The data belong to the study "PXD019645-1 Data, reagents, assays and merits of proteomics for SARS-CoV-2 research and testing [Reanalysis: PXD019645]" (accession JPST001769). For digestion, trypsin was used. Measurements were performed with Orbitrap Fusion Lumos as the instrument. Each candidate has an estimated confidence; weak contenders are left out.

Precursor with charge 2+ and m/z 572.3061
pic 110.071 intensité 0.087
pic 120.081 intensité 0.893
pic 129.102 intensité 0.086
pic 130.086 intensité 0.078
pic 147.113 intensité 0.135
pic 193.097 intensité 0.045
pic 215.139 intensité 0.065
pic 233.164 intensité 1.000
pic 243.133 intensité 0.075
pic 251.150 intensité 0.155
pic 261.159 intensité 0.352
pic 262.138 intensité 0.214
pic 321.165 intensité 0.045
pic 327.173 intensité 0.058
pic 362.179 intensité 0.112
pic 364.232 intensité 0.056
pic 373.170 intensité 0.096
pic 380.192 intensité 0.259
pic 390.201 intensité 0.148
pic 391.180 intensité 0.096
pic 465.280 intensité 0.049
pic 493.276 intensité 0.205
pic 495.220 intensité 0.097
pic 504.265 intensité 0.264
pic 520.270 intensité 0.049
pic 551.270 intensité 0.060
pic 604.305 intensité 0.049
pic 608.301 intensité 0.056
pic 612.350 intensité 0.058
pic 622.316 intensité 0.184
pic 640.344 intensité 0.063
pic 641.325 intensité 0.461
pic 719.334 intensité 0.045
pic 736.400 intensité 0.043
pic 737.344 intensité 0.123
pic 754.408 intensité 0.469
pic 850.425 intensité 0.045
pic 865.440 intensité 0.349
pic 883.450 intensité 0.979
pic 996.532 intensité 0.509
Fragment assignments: y1 +K (147.113); y2 +D (262.138); y3 +E (391.180); y4 +L (504.265); y5 +H (641.325); y5^2+ (321.165); y6 +L (754.408); y7 +E (883.450); y8 +L (996.532); b2 +FL (261.159); b3 +E (390.201); b5 +LH (640.344); y1-H2O (129.102); y1-NH3 (130.086); y3-H2O (373.170); y6-H2O (736.400); y7-H2O (865.440); a2 (233.164); a5 (612.350); int(LE-CO) (215.139); int(LE) (243.133); int(LH) (251.150); int(ELH-H2O) (362.179); int(LHL) (364.232); int(ELH) (380.192); int(LELH) (493.276); int(HLED) (495.220); Imm-H (110.071); Imm-F (120.081)
Shortlist:
#1 FLELHLEDK	99%
Molecular formula: C53H82N12O16
Calculated mass: 1142.5972 Da
Precursor mass error: +0.4 ppm
Explained intensity: 91%
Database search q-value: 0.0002
Precursor neutral mass: 1142.598 Da